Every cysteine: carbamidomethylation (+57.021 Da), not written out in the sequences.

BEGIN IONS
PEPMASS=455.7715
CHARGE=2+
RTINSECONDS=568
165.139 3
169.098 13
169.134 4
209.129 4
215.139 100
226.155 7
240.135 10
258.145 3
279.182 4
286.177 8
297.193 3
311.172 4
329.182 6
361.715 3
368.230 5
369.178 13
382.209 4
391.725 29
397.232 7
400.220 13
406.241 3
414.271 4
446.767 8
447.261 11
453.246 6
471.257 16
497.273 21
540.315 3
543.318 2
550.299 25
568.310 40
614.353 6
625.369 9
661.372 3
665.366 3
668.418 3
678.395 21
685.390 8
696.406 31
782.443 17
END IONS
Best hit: KPAAEKAPV (0.99)
Formula: C41H71N11O12 | Mass error: +0.1 ppm | Intensity explained: 84% | From protein: Histone H2B (H2b, A2IBL2) | Position in protein: 13-21 | Residues the ladder does not order: none
Ions assigned: 215.139 y(2), 568.310 internal PAAEKA, 696.406 b(7), 391.725 y(8)++, 497.273 b(5), 678.395 b(7)-H2O, 782.443 y(8), 369.178 internal PAAE, 400.220 internal AAEK, 169.098 internal PA, 447.261 prec-NH3++, 240.135 b(5)-H2O++, 625.369 b(6), 286.177 y(3), 685.390 y(7), 446.767 prec-H2O++, 226.155 b(2), 397.232 b(8)++, 329.182 internal AEK, 614.353 y(6), 368.230 b(4), 279.182 b(3)-H2O, 209.129 b(2)-NH3, 311.172 internal AEK-H2O, 414.271 y(4), 297.193 b(3), 258.145 internal EK, 543.318 y(5)

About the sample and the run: The sample was obtained from Nicotiana benthamiana. Sample details: material: leaf; treatment: AZD-8055 (TOR inhibitor); dose: 10 µM. Peptides were produced with trypsin as the protease. Note that the data were acquired on Q Exactive with HCD fragmentation.